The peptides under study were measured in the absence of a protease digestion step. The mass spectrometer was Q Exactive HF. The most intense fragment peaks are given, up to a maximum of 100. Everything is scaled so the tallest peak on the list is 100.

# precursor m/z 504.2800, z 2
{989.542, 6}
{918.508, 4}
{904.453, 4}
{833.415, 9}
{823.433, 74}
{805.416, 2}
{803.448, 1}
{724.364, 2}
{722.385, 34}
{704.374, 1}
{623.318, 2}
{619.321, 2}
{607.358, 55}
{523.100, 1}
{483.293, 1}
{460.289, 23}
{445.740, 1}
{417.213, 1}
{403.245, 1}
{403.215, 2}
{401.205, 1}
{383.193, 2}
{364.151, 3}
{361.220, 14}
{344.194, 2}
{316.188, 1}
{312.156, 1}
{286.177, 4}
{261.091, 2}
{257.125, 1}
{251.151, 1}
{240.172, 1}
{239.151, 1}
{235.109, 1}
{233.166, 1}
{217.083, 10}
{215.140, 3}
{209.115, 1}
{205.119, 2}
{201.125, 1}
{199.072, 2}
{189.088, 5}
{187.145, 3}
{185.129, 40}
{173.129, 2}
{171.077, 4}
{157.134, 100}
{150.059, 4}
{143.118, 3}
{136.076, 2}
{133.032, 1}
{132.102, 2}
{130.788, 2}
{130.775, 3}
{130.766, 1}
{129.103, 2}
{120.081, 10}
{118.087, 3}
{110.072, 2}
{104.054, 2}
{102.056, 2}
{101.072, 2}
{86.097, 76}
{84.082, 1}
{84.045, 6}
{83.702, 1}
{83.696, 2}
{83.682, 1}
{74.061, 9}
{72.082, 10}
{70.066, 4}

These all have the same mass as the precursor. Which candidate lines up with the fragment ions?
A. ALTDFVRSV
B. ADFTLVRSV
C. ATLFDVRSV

ALTDFVRSV, listed as A. How many b and y ions does each candidate match? 12 for A, 6 for B and 8 for C.

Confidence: confident, 99%
Matched peaks: 157.134 -> a2+; 86.097 -> imm. L/I; 823.433 -> y7+; 607.358 -> y5+; 185.129 -> b2+; 722.385 -> y6+; 460.289 -> y4+; 361.220 -> y3+; 217.083 -> TD internal; 120.081 -> imm. F; 72.082 -> imm. V; 74.061 -> imm. T; 189.088 -> TD-CO internal; 286.177 -> b3+; 918.508 -> y8-H2O+; 215.140 -> LT internal; 364.151 -> TDF internal; 187.145 -> LT-CO internal; 118.087 -> y1+; 205.119 -> y2+; 199.072 -> TD-H2O internal; 805.416 -> y7-H2O+; 383.193 -> b4-H2O+; 403.215 -> y7-H2O++; 344.194 -> y3-NH3+; 401.205 -> b4+; 403.245 -> FVR internal; 704.374 -> y6-H2O+; 803.448 -> b7+; 445.740 -> b8++